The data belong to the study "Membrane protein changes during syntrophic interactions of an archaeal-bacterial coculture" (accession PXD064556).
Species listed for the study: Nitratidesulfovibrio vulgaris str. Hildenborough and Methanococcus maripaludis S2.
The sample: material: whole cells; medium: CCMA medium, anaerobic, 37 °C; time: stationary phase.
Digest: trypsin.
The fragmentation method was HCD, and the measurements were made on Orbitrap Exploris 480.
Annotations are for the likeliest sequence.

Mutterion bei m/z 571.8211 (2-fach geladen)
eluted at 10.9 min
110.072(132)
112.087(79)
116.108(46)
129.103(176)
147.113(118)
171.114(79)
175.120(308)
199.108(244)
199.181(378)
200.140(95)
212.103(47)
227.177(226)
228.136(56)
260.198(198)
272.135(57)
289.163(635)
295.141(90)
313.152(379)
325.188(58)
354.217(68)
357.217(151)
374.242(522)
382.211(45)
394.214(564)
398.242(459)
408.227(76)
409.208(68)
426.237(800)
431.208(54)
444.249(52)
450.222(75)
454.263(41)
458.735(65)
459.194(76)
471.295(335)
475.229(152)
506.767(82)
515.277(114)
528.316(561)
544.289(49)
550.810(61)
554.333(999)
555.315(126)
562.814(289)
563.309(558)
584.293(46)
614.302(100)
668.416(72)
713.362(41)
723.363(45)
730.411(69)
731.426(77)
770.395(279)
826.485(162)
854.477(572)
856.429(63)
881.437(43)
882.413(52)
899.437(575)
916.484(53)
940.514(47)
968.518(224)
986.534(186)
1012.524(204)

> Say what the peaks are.
immonium R-NH3 (112.087) | y1 (175.120) | a2 (199.181) | b2 (227.177) | y2-NH3 (272.135) | y2 (289.163) | b7-H2O 2+ (354.217) | y7 2+ (394.214) | y8-NH3 2+ (450.222) | y8 2+ (458.735) | y4 (475.229) | y9-NH3 2+ (506.767) | y9 2+ (515.277) | parent-H2O 2+ (562.814) | parent-NH3 2+ (563.309) | y5-NH3 (614.302) | b6 (668.416) | y7-NH3 (770.395) | a8 (826.485) | b8 (854.477) | y8-NH3 (899.437) | b9 (968.518) | y9-NH3 (1012.524)

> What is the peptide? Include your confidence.
ILEGVRGENR
How sure: 99%

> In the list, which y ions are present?
y1, y2, y4, y7, y8 and y9.

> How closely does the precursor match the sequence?
Calc. m/z 571.8175, error +6.4 ppm.

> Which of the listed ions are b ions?
b2, b6, b8 and b9.